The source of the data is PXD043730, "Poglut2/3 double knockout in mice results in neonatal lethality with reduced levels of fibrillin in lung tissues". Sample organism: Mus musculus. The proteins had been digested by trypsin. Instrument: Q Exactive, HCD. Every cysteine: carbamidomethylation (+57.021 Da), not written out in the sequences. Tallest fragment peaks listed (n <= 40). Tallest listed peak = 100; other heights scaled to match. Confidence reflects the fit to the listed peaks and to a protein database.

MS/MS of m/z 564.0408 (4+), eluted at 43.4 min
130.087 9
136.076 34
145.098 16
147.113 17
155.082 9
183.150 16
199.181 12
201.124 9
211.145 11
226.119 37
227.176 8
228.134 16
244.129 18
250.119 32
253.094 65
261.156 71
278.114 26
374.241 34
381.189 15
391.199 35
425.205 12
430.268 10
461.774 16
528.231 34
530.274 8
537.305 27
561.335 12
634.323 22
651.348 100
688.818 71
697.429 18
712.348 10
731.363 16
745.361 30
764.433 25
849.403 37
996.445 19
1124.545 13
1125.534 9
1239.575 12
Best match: HDKPSFHPLSDDLINYINK
ID confidence: confident, 99%
Other candidates: none found
Formula: C102H153N27O31; Error: +5.1 ppm; Matched intensity: 81%; Bonds covered: 12 of 18; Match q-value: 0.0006; Protein: Cathepsin B (Ctsb, P10605); Peptide ends: one end was not made by the enzyme
Explained peaks: 130.09 (y1-NH3) | 136.08 (Y immonium) | 147.11 (y1) | 183.15 (int(PL-CO)) | 199.18 (int(LI-CO)) | 201.12 (int(LS)) | 211.15 (int(PL)) | 227.18 (int(LI)) | 228.13 (int(IN)) | 244.13 (y2-NH3) | 250.12 (int(NY-CO)) | 253.09 (b2) | 261.16 (y2) | 278.11 (int(NY)) | 374.24 (y3) | 381.19 (b3) | 391.20 (int(INY)) | 425.21 (b7 2+) | 528.23 (int(PLSDD)) | 530.27 (b9 2+) | 537.31 (y4) | 634.32 (y5-NH3) | 651.35 (y5) | 688.82 (b12 2+) | 712.35 (b6) | 745.36 (b13 2+) | 764.43 (y6) | 849.40 (b7)